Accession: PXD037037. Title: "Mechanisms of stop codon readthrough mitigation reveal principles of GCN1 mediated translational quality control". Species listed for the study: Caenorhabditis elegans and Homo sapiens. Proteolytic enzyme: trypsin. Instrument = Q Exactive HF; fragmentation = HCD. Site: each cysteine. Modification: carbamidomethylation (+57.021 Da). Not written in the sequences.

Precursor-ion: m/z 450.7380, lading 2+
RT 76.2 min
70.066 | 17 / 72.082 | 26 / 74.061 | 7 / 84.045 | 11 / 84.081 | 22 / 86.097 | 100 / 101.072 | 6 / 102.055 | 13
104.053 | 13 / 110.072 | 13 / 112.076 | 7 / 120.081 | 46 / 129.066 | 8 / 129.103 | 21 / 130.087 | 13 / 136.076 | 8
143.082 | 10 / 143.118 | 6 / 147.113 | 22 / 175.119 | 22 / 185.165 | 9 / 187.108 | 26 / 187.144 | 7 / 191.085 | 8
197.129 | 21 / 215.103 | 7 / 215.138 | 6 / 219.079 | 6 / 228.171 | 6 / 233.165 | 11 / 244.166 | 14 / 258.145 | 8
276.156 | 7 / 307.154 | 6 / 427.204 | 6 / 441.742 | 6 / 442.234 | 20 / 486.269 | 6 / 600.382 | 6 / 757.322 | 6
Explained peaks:
mz,ion
84.045,a1
84.081,imm K-17
86.097,imm L/I
101.072,imm Q
102.055,imm E
129.103,y1-18
130.087,y1-17
147.113,y1
197.129,a2
258.145,y2-18
276.156,y2
Top candidate: (pyro)-QIESAIEK, 0.90
Matched intensity: 42%
Protein: Cathepsin L-like (cpl-1, O45734)
Position in protein: 24-31
Protein's organism: Caenorhabditis elegans
Order not shown by the fragments: Q1-I6